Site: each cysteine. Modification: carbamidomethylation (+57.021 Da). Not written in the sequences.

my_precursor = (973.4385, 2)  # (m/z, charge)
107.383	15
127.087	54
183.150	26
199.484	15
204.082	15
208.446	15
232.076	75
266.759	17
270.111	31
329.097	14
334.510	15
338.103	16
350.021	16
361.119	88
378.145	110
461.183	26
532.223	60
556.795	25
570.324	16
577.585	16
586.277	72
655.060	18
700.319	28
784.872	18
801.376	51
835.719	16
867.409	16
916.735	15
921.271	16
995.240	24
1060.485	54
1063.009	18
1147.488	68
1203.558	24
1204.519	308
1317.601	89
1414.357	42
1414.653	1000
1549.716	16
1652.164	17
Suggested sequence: ACEK[Carbamyl]PIGSCVTNPCGPR
Estimated probability: 60%
Runners-up: [Carbamyl]-ACEKPIGSCVTNPCGPR, probability 40%
The peaks do not settle the modification site.
Taxon: Homo sapiens
Peak annotations (first sequence):
ion	m/z
a2	204.082
b2	232.076
b3	361.119
internal CEK[Carbamyl]	461.183
b4	532.223
y5	586.277
y6	700.319
y14-NH3++	784.872
y7	801.376
y9	1060.485
y10	1147.488
y11	1204.519
y12	1317.601
y13	1414.653

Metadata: Taxonomy: Homo sapiens. The peptide ions were fragmented by HCD.